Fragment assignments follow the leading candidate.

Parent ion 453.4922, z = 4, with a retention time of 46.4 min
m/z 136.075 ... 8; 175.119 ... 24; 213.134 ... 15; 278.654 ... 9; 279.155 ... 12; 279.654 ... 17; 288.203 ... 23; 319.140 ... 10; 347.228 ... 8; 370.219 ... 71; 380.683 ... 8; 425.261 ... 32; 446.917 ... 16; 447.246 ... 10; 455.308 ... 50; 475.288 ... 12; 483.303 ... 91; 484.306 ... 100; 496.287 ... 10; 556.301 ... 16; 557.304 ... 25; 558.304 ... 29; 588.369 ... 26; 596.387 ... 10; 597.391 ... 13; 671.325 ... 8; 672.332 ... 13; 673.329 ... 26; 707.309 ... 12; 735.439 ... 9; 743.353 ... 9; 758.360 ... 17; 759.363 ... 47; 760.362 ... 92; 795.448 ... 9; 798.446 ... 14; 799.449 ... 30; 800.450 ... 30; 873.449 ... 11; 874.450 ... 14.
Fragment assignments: 175.119 is y1 | 288.203 is y2 | 795.448 is y6 | 496.287 is y8²⁺ | 707.309 is b6 | 136.075 is immonium Y
Peptide call: RSNYGELPVQEHLLR
Est. probability: 0.85
Modifications: none; Formula: C79H127N25O24; Calculated mass: 1809.9486 Da; Explained intensity: 9%; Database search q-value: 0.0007; Protein match: Cytospin-A (Specc1l, Q2KN98); Position in protein: 906-920; Organism: Mus musculus; Precursor neutral mass: 1809.940 Da; Order taken from the database: R1-E6, P8-V9, Q10-L13
Likely also present: RVNILSDMHLR (3+), giving 370.219 is b3 | 425.261 is y3 | 483.303 is b4 | 556.301 is y4 | 596.387 is b5 | 671.325 is y5 | 758.360 is y6 | 798.446 is b7

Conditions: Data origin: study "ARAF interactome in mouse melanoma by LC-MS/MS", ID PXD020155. Sample organism: Mus musculus. Sample details: strain: NRAS-mutated mouse melanoma cells; material: cultured melanoma cells; medium: HAM F-12 with 10% fetal bovine serum; extract: anti-ARAF immunoprecipitation, on-bead tryptic digest. Proteolytic enzyme: trypsin. Acquired on Q Exactive HF-X with HCD.